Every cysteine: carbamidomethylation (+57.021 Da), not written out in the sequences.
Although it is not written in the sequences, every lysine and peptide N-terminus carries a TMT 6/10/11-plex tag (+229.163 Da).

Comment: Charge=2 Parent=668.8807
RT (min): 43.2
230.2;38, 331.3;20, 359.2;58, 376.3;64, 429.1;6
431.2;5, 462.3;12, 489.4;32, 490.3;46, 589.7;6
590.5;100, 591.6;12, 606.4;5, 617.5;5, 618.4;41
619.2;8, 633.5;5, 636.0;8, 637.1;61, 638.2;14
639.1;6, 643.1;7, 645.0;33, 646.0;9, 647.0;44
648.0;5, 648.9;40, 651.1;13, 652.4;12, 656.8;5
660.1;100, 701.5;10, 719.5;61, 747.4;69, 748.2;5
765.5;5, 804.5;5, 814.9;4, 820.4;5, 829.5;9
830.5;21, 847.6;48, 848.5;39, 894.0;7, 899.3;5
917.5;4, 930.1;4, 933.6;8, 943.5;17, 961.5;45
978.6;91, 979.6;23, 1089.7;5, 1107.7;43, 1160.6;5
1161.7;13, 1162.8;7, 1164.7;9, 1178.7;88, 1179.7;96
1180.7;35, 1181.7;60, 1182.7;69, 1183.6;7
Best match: EMQETLK
Confidence in the match: 0.99
Close rivals: n/a
Formula: C52[13C]8H103N11[15N]2O18S
Bond coverage: 6 of 6
From protein: Golgin subfamily A member 4 (GOLGA4, Q13439)
Observed mass: 1335.747 Da
Peak annotations: {"a1": 331.3, "b1": 359.2, "y1": 376.3, "a2": 462.3, "y2": 489.4, "b2": 490.3, "y3": 590.5, "y3 iso1": 591.6, "b3": 618.4, "b3 iso1": 619.2, "parent-H2O++": 660.1, "y4-H2O": 701.5, "y4": 719.5, "b4": 747.4, "b4 iso1": 748.2, "a5": 820.4, "y5-H2O": 829.5, "b5-H2O or y5-NH3": 830.5, "y5": 847.6, "a6": 933.6, "b6-H2O": 943.5, "b6": 961.5, "y6": 978.6, "y6 iso1": 979.6}

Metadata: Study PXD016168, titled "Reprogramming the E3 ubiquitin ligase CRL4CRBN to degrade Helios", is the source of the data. Sample organism: Homo sapiens. Enzyme used for proteolysis: trypsin. Fragmentation: CID; instrument: Orbitrap Fusion Lumos. The fragment scans are low resolution (about ±0.5 m/z).